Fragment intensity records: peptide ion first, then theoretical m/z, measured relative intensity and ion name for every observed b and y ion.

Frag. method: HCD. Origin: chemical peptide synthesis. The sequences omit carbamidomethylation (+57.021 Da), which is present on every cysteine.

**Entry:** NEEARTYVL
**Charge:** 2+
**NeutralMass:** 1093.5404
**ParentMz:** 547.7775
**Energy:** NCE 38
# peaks
132.10 ... 51 <y1> | 231.17 ... 20 <y2> | 244.09 ... 32 <b2> | 300.64 ... 2 <b5(2+)>
351.16 ... 5 <b6(2+)> | 373.14 ... 9 <b3> | 444.17 ... 2 <b4> | 600.27 ... 15 <b5>
651.38 ... 11 <y5> | 701.32 ... 42 <b6> | 722.42 ... 59 <y6> | 851.46 ... 100 <y7>
864.38 ... 60 <b7> | 963.45 ... 14 <b8> | 980.50 ... 12 <y8>

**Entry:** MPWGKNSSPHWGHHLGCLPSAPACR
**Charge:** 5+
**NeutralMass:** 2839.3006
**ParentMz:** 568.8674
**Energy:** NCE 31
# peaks
175.12 ... 5 <y1> | 229.10 ... 2 <b2> | 252.12 ... 75 <y4(2+)> | 287.64 ... 4 <y5(2+)>
335.15 ... 8 <y2> | 379.68 ... 6 <y7(2+)> | 406.19 ... 28 <y3> | 415.18 ... 3 <b3>
493.23 ... 4 <b9(2+)> | 503.24 ... 100 <y4> | 547.25 ... 4 <b14(3+)> | 561.76 ... 4 <b10(2+)>
574.28 ... 14 <y5> | 584.94 ... 3 <b15(3+)> | 603.95 ... 4 <b16(3+)> | 619.29 ... 2 <y16(3+)>
651.64 ... 6 <y17(3+)> | 654.80 ... 2 <b11(2+)> | 657.29 ... 40 <b17(3+)> | 661.31 ... 11 <y6>
694.99 ... 24 <b18(3+)> | 714.34 ... 2 <b6> | 738.35 ... 1 <y13(2+)> | 751.84 ... 4 <b13(2+)>
756.35 ... 4 <b20(3+)> | 758.36 ... 5 <y7> | 820.37 ... 5 <b14(2+)> | 871.41 ... 2 <y23(3+)>
876.91 ... 2 <b15(2+)> | 888.40 ... 2 <b8> | 905.42 ... 3 <b16(2+)> | 928.43 ... 2 <y16(2+)>
976.96 ... 2 <y17(2+)> | 985.44 ... 5 <b17(2+)> | 985.46 ... 5 <b9> | 1041.98 ... 8 <b18(2+)>

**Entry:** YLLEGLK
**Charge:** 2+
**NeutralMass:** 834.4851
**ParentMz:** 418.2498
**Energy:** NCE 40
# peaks
147.11 ... 77 <y1> | 260.20 ... 26 <y2> | 277.15 ... 16 <b2> | 317.22 ... 100 <y3>
446.26 ... 41 <y4> | 559.34 ... 77 <y5> | 672.43 ... 34 <y6>

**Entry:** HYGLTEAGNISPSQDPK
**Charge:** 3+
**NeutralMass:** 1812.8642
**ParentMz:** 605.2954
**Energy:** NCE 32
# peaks
147.11 ... 17 <y1> | 244.17 ... 81 <y2> | 301.13 ... 18 <b2> | 336.17 ... 8 <y6(2+)>
351.17 ... 3 <b6(2+)> | 358.15 ... 3 <b3> | 359.19 ... 7 <y3> | 379.69 ... 4 <y7(2+)>
386.68 ... 7 <b7(2+)> | 415.20 ... 5 <b8(2+)> | 471.24 ... 13 <b4> | 487.25 ... 3 <y4>
528.76 ... 12 <b10(2+)> | 572.28 ... 9 <b11(2+)> | 572.28 ... 9 <b5> | 574.28 ... 10 <y5>
671.34 ... 100 <y6> | 672.33 ... 27 <y13(2+)> | 701.33 ... 39 <b6> | 758.37 ... 90 <y7>
772.36 ... 25 <b7> | 829.38 ... 30 <b8> | 871.45 ... 12 <y8> | 943.43 ... 82 <b9>
985.49 ... 3 <y9> | 1042.52 ... 4 <y10> | 1056.51 ... 5 <b10> | 1113.55 ... 3 <y11>

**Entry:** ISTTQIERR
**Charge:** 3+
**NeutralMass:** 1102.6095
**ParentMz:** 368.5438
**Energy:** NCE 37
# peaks
166.11 ... 12 <y2(2+)> | 175.12 ... 100 <y1> | 201.12 ... 19 <b2> | 230.63 ... 1 <y3(2+)>
287.18 ... 5 <y4(2+)> | 331.22 ... 14 <y2> | 351.21 ... 10 <y5(2+)> | 401.73 ... 19 <y6(2+)>
452.25 ... 18 <y7(2+)> | 460.26 ... 5 <y3> | 465.26 ... 2 <b8(2+)> | 495.77 ... 45 <y8(2+)>
573.35 ... 7 <y4> | 701.41 ... 5 <y5> | 802.45 ... 4 <y6>

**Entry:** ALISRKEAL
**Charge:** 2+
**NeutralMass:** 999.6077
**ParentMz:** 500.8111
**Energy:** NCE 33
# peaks
132.10 ... 13 <y1> | 185.13 ... 47 <b2> | 203.14 ... 12 <y2> | 298.21 ... 3 <b3>
332.18 ... 1 <y3> | 335.22 ... 1 <b6(2+)> | 352.21 ... 9 <y6(2+)> | 385.24 ... 1 <b4>
399.75 ... 27 <b7(2+)> | 408.75 ... 55 <y7(2+)> | 435.26 ... 18 <b8(2+)> | 460.28 ... 4 <y4>
465.29 ... 34 <y8(2+)> | 541.35 ... 4 <b5> | 616.38 ... 6 <y5> | 669.44 ... 9 <b6>
703.41 ... 79 <y6> | 798.48 ... 19 <b7> | 816.49 ... 100 <y7> | 869.52 ... 3 <b8>
929.58 ... 5 <y8>

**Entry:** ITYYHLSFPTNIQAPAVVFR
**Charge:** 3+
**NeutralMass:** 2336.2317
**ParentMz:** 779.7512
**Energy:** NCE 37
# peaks
175.12 ... 15 <y1> | 215.14 ... 6 <b2> | 322.19 ... 7 <y2> | 344.71 ... 13 <y6(2+)>
378.20 ... 2 <b3> | 380.23 ... 1 <y7(2+)> | 421.26 ... 8 <y3> | 520.32 ... 13 <y4>
541.27 ... 1 <b4> | 561.78 ... 1 <b9(2+)> | 591.36 ... 16 <y5> | 612.31 ... 1 <b10(2+)>
669.33 ... 1 <b11(2+)> | 678.32 ... 19 <b5> | 688.41 ... 100 <y6> | 725.87 ... 1 <b12(2+)>
759.45 ... 56 <y7> | 791.41 ... 17 <b6> | 878.44 ... 12 <b7> | 887.51 ... 53 <y8>
1000.59 ... 9 <y9> | 1025.51 ... 12 <b8> | 1114.64 ... 5 <y10> | 1122.56 ... 1 <b9>
1215.68 ... 1 <y11> | 1223.61 ... 2 <b10> | 1312.74 ... 1 <y12> | 1337.65 ... 6 <b11>
1450.74 ... 2 <b12>

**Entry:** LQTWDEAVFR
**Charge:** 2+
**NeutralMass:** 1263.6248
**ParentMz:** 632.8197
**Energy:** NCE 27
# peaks
175.12 ... 4 <y1> | 242.15 ... 51 <b2> | 322.19 ... 8 <y2> | 343.20 ... 11 <b3>
421.26 ... 5 <y3> | 461.72 ... 1 <y7(2+)> | 492.29 ... 8 <y4> | 512.25 ... 3 <y8(2+)>
529.28 ... 1 <b4> | 576.28 ... 3 <y9(2+)> | 621.34 ... 13 <y5> | 644.30 ... 1 <b5>
736.36 ... 24 <y6> | 844.38 ... 1 <b7> | 922.44 ... 29 <y7> | 1023.49 ... 100 <y8>
1151.55 ... 2 <y9>

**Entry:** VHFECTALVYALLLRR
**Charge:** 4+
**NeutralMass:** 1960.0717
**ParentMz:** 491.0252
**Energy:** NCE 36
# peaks
175.12 ... 62 <y1> | 237.13 ... 33 <b2> | 371.26 ... 12 <y6(2+)> | 384.20 ... 8 <b3>
452.79 ... 82 <y7(2+)> | 502.32 ... 100 <y8(2+)> | 513.25 ... 35 <b4> | 557.39 ... 10 <y4>
558.87 ... 90 <y9(2+)> | 594.38 ... 37 <y10(2+)> | 673.28 ... 8 <b5>

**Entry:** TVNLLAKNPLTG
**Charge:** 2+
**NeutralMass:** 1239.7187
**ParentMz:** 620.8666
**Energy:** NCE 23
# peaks
177.09 ... 67 <y2> | 201.12 ... 44 <b2> | 290.17 ... 2 <y3> | 315.17 ... 67 <b3>
370.74 ... 1 <b7(2+)> | 387.22 ... 27 <y4> | 407.25 ... 1 <y8(2+)> | 427.76 ... 18 <b8(2+)>
428.25 ... 56 <b4> | 476.28 ... 47 <b9(2+)> | 501.27 ... 10 <y5> | 520.81 ... 7 <y10(2+)>
532.83 ... 17 <b10(2+)> | 541.33 ... 22 <b5> | 570.34 ... 1 <y11(2+)> | 583.35 ... 41 <b11(2+)>
612.37 ... 53 <b6> | 629.36 ... 36 <y6> | 700.40 ... 100 <y7> | 740.47 ... 8 <b7>
813.48 ... 76 <y8> | 854.51 ... 66 <b8> | 926.57 ... 17 <y9> | 951.56 ... 2 <b9>
1040.61 ... 44 <y10> | 1064.65 ... 39 <b10>